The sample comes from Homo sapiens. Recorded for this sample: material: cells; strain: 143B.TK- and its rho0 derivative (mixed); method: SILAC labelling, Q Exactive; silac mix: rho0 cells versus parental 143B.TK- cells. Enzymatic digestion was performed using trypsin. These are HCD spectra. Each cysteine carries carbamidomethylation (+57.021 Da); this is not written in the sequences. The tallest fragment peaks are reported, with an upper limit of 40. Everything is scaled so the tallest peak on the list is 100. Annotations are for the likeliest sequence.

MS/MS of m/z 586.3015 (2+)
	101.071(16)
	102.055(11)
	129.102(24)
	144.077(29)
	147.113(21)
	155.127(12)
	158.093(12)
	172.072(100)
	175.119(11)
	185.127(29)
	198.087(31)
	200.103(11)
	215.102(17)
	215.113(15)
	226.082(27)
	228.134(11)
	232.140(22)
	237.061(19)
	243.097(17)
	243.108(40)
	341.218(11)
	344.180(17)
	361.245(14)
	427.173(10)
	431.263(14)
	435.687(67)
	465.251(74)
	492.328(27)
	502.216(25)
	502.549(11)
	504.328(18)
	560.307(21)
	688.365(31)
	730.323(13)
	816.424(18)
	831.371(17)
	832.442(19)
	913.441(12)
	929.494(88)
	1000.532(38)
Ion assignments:
mz,ion
147.113,y1
361.245,y3
832.442,y7
929.494,y8
465.251,y8^2
1000.532,y9
172.072,b1
243.108,b2
129.102,y1-18
226.082,b2-17
144.077,a1
215.113,a2
344.180,int. EIT
101.071,Imm-Q
102.055,Imm-E
Peptide: [Carbamyl]-QAPDNEITIK (confidence 0.99)
Mods: carbamylation on the N-terminus | Error: +0.3 ppm | Bond coverage: 5 of 9 | From protein: Cell growth-regulating nucleolar protein (LYAR, Q9NX58) | Protein's organism: Homo sapiens